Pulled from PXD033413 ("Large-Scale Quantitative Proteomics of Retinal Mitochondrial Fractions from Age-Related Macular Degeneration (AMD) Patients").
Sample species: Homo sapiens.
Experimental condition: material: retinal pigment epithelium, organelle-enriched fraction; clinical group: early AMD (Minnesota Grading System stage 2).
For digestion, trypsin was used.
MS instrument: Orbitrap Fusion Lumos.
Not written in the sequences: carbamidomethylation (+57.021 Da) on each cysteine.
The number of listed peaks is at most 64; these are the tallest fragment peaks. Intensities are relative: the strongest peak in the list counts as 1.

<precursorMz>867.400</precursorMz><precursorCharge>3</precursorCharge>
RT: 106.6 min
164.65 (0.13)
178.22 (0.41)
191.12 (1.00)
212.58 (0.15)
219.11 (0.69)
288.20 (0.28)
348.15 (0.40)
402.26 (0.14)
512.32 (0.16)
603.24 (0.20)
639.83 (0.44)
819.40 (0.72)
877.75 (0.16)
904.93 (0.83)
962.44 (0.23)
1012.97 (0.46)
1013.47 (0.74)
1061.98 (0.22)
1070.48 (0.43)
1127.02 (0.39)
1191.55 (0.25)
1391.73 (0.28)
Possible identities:
#1 AFELDTDGNPFDQDIYGREELR (90%)
Modified residues: none; Calculated monoisotopic mass: 2599.1827 Da; Explained intensity: 84%; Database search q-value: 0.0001; Protein: Serpin H1 (SERPINH1, P50454); Location: 356-377; Species: Homo sapiens; Precursor neutral mass: 2599.178 Da; Specificity: one end was not made by the enzyme; Residues the ladder does not order: A1-F2, G8-N9, P10-D12, Q13-E20, L21-R22
Assigned peaks: 288.20 -> y2+; 639.83 -> y10++; 819.40 -> y13++; 904.93 -> y15++; 962.44 -> y16++; 1012.97 -> y17++; 1070.48 -> y18++; 1127.02 -> y19++; 1191.55 -> y20++; 219.11 -> b2+; 348.15 -> b3+; 1061.98 -> y18-NH3++; 191.12 -> a2+; 603.24 -> int(PFDQD); 1013.47 -> y17++ iso1